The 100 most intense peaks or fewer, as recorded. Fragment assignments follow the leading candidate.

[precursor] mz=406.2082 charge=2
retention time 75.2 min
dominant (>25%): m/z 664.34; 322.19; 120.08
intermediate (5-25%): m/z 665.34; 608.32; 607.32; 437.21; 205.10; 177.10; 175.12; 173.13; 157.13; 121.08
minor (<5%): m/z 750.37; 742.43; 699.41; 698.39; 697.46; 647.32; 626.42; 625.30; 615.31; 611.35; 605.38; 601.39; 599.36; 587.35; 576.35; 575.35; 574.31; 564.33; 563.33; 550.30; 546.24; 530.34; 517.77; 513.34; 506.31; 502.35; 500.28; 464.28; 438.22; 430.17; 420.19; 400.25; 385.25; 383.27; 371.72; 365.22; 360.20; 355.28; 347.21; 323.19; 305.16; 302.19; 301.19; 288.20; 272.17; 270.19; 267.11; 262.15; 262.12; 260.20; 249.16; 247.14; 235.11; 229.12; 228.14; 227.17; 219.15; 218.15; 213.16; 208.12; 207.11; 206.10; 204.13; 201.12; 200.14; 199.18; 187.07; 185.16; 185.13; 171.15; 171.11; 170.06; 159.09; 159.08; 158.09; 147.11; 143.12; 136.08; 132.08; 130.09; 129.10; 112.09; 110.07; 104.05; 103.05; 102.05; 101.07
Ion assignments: 175.12 (y1 +R), 322.19 (y2 +F), 437.21 (y3 +D), 550.30 (y4 +I), 607.32 (y5 +G), 664.34 (y6 +G), 205.10 (b2 +FG), 262.12 (b3 +G), 158.09 (y1-17), 305.16 (y2-17), 420.19 (y3-17), 647.32 (y6-17), 177.10 (a2), 143.12 (internal GI-28), 171.11 (internal GI), 201.12 (internal ID-28), 228.14 (internal GGI), 229.12 (internal ID), 112.09 (imm R-17), 120.08 (imm F), 121.08 (imm F M+1), 206.10 (b2 M+1), 323.19 (y2 M+1), 438.22 (y3 M+1), 608.32 (y5 M+1), 665.34 (y6 M+1)
Ranked matches:
#1 FGGIDFR, 0.99
PTMs: none
Calculated monoisotopic mass: 810.4024 Da
Share of listed intensity explained: 68%
Bonds covered: 6 of 6
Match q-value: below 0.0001
Observed mass: 810.402 Da
Order not fixed by the main ion series: none

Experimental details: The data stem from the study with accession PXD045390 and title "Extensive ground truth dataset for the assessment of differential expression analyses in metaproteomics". FASP (pure cultures, matrix 1) or S-Trap (matrices 2, 3) lysis and tryptic digestion, C18 desalting; peptides mixed at defined ratios; 1 µg on 75 cm C18 nanoLC, 140 min gradient, Orbitrap Exploris 480 DDA top15. Digestion: trypsin. The instrument in this experiment was Orbitrap Exploris 480; ions were fragmented by HCD.